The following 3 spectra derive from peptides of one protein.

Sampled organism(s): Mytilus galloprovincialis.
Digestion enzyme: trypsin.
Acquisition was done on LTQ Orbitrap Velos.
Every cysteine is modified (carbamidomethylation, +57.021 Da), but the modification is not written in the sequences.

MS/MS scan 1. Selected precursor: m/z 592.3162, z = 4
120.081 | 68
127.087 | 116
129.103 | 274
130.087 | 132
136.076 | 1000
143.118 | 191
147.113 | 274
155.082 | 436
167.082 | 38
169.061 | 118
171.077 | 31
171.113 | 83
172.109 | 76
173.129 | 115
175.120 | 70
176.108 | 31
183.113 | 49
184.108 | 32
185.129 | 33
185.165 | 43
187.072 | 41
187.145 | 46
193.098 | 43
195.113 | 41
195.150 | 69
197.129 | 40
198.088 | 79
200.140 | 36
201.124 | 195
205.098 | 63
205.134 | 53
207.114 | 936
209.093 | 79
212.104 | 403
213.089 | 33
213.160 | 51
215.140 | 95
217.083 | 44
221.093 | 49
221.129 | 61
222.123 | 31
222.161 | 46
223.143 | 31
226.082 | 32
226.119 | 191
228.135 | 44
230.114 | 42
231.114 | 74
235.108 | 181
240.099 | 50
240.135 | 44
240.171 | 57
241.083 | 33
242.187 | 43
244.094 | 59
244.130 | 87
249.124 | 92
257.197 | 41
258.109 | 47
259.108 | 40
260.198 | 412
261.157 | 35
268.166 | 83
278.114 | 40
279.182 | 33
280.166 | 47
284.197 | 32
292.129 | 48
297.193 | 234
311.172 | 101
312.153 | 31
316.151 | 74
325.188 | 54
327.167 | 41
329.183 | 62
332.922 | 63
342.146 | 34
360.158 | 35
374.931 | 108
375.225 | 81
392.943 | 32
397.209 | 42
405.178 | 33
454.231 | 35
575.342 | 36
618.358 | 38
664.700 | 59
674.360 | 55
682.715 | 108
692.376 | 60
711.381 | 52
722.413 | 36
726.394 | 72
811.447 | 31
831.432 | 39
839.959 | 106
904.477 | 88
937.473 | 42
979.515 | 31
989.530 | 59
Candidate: AYGPGLEGGITDKKQEFTVDIK - secure, 99%
Fragment assignments: imm. Y 136.076, a2 207.114, y2 260.198, int(GPG) 212.104, y1-H2O 129.103, y1 147.113, b2 235.108, y1-NH3 130.087, y15²⁺ 839.959, y16²⁺ 904.477, int(PGL) 268.166, y3 375.225, int(TVD) 316.151, y12²⁺ 726.394, imm. F 120.081, int(GGIT) 329.183, y19³⁺ 692.376, y18²⁺ 989.530, int(EGG) 244.094, int(GPGL) 325.188, y20³⁺ 711.381, b3 292.129, int(GGI) 228.135, y2-H2O 242.187, int(PGLE) 397.209, y10²⁺ 618.358, y5 575.342, y6 722.413, int(PGLEG) 454.231, int(QEF) 405.178, int(EGG-H2O) 226.082, y8 979.515, y14²⁺ 811.447

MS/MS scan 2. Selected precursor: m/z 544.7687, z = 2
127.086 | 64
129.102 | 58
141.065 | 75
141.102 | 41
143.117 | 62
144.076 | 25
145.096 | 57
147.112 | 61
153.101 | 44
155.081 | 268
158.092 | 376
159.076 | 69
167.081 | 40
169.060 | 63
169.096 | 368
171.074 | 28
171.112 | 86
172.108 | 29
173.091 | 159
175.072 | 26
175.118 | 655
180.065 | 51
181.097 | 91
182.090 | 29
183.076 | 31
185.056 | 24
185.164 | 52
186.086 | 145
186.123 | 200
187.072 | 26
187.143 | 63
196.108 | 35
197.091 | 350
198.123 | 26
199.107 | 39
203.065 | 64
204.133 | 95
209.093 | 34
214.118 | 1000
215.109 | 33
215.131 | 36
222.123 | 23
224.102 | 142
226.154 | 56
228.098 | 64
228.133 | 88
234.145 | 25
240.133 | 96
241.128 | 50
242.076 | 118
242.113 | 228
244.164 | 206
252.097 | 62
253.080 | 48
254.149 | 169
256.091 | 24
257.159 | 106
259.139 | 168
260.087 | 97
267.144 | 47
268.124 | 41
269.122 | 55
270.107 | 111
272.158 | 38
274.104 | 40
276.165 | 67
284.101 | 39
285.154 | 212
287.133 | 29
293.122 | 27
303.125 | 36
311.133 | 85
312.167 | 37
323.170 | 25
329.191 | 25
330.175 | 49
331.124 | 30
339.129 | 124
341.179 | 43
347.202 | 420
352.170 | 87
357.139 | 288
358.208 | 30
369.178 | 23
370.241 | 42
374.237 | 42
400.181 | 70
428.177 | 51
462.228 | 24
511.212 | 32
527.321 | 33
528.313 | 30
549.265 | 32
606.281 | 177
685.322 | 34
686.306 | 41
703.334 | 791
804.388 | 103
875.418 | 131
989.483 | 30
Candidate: VNATPGSDATR - secure, 99%
Fragment assignments: b2 214.118, y7 703.334, y1 175.118, y3 347.202, y1-NH3 158.092, b2-NH3 197.091, int(PGSD) 357.139, int(PG) 155.081, int(PGS) 242.113, b3 285.154, a2 186.123, y6 606.281, y2-NH3 259.139, int(AT) 173.091, int(NA) 186.086, int(PGS-H2O) 224.102, y9 875.418, int(GSD-H2O) 242.076, a3 257.159, y8 804.388, int(GSD) 260.087, int(TP-H2O) 181.097, y7²⁺ 352.170, int(TP-CO) 171.112, int(DA-CO) 159.076, y2 276.165, int(SD) 203.065, int(PG-CO) 127.086, int(AT-CO) 145.096, int(NAT-H2O) 269.122, int(PGSDA) 428.177, y3-NH3 330.175, b3-H2O 267.144, y7-NH3 686.306, int(SDA) 274.104, int(TP) 199.107, b2-H2O 196.108, y7-H2O 685.322, y5 549.265, int(GSDA) 331.124, int(NAT) 287.133, int(SD-CO) 175.072, int(DA) 187.072, y3-H2O 329.191, y4 462.228, int(SD-H2O) 185.056, int(SDA-H2O) 256.091, b4-NH3 369.178

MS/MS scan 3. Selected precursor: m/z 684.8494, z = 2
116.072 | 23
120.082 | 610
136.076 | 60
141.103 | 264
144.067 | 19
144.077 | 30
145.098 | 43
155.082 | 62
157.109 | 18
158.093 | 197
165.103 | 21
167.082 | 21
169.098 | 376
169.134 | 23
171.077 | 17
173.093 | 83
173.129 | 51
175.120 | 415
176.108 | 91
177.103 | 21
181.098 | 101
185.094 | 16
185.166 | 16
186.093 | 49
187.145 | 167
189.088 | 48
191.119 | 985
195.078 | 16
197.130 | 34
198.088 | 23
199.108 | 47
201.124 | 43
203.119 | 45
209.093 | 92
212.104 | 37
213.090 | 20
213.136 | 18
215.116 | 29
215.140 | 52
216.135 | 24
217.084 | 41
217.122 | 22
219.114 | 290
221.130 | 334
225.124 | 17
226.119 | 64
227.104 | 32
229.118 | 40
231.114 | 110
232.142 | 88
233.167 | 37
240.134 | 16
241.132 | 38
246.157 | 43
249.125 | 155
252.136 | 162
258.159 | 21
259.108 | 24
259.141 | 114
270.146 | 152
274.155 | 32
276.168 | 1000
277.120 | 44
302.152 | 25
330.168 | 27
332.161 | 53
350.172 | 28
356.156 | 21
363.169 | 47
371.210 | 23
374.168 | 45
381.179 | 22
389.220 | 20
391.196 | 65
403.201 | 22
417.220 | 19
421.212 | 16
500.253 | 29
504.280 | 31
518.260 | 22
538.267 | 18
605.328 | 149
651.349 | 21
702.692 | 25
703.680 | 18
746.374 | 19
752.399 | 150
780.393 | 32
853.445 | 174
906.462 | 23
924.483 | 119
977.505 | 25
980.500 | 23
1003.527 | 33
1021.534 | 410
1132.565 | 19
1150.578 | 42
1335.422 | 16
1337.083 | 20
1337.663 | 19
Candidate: AFEPATFTIDTR - secure, 99%
Fragment assignments: y2 276.168, a2 191.119, imm. F 120.082, y1 175.120, y9 1021.534, int(PA) 169.098, int(TF-CO) 221.130, b2 219.114, int(PA-CO) 141.103, y1-NH3 158.093, y7 853.445, int(TI-CO) 187.145, int(PAT-H2O) 252.136, int(TF) 249.125, int(PAT) 270.146, y6 752.399, y5 605.328, y8 924.483, y2-NH3 259.141, int(TF-H2O) 231.114, int(EP-H2O) 209.093, int(AT) 173.093, y3 391.196, int(AT-H2O) 155.082, int(TFT-H2O) 332.161, int(TI) 215.140, int(DT-CO) 189.088, int(EP-CO) 199.108, y3-NH3 374.168, int(FE) 277.120, int(AT-CO) 145.098, int(ID-CO) 201.124, y10 1150.578, int(DT) 217.084, int(ID) 229.118, int(TI-H2O) 197.130, y9-H2O 1003.527, int(EP) 227.104, y4 504.280, int(TFT) 350.172, int(TID) 330.168, int(FE-H2O) 259.108, int(PATFT) 518.260, y2-H2O 258.159, y10-H2O 1132.565, y1-H2O 157.109, int(ATFT) 421.212

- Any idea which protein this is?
  Calponin-homology (CH) domain-containing protein (MGAL_10B092334B, A0A8B6CEG0).